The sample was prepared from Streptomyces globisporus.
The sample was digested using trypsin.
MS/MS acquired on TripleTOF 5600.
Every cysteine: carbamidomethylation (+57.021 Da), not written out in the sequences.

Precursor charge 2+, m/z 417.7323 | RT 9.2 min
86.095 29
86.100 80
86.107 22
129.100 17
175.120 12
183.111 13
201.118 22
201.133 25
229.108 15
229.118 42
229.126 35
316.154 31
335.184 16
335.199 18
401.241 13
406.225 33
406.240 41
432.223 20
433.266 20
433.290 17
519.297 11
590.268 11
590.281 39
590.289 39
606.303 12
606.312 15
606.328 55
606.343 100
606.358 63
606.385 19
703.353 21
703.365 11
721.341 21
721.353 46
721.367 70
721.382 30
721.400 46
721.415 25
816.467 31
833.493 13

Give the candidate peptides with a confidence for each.
LDSIATSK (confident, 98%)

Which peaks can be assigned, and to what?
mz,ion
606.343,y6
721.367,y7
229.118,b2
406.225,y4
316.154,b3
86.095,imm. L/I
335.199,y3
703.365,y7-H2O

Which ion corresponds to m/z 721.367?
The peak at m/z 721.367 is y7: the last 7 residues (DSIATSK), charge 1+.